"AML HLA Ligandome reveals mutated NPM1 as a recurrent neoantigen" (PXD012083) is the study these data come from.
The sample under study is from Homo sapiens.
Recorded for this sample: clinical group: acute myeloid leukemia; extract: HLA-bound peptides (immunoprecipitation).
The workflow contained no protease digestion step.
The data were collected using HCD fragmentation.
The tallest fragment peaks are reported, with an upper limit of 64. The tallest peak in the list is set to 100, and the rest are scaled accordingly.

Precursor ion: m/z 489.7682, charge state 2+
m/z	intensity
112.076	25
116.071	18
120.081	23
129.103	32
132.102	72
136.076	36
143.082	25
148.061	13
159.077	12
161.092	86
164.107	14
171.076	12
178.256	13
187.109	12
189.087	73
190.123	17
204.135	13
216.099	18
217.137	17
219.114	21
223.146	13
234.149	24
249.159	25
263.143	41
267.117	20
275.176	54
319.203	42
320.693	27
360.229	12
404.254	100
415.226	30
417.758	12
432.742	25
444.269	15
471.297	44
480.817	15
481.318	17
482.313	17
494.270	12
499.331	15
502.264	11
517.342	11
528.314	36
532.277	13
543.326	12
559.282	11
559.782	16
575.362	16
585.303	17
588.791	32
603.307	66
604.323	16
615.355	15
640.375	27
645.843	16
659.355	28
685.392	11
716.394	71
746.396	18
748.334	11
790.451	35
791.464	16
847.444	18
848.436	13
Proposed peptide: TSSQKALML (very high)
Formula: C41H75N11O14S; Theoretical neutral mass: 977.5216 Da; Error: +0.3 ppm; Explained intensity: 31%; Cleavages seen: 6 of 8; Protein match: Ubiquitin-conjugating enzyme E2 R2 (UBE2R2, Q712K3); Protein positions: 7-15; Species: Homo sapiens
Annotation:
112.076	25	n/a
116.071	18	n/a
120.081	23	n/a
129.103	32	n/a
132.102	72	y1
136.076	36	n/a
143.082	25	n/a
148.061	13	n/a
159.077	12	n/a
161.092	86	a2
164.107	14	n/a
171.076	12	b2-H2O
178.256	13	n/a
187.109	12	n/a
189.087	73	b2
190.123	17	n/a
204.135	13	n/a
216.099	18	n/a
217.137	17	n/a
219.114	21	n/a
223.146	13	n/a
234.149	24	n/a
249.159	25	n/a
263.143	41	y2
267.117	20	n/a
275.176	54	n/a
319.203	42	n/a
320.693	27	n/a
360.229	12	n/a
404.254	100	n/a
415.226	30	n/a
417.758	12	n/a
432.742	25	n/a
444.269	15	n/a
471.297	44	n/a
480.817	15	n/a
481.318	17	n/a
482.313	17	n/a
494.270	12	n/a
499.331	15	n/a
502.264	11	n/a
517.342	11	n/a
528.314	36	n/a
532.277	13	b5
543.326	12	n/a
559.282	11	n/a
559.782	16	n/a
575.362	16	y5
585.303	17	b6-H2O
588.791	32	n/a
603.307	66	b6
604.323	16	n/a
615.355	15	n/a
640.375	27	n/a
645.843	16	n/a
659.355	28	n/a
685.392	11	n/a
716.394	71	b7
746.396	18	n/a
748.334	11	n/a
790.451	35	y7
791.464	16	n/a
847.444	18	n/a
848.436	13	n/a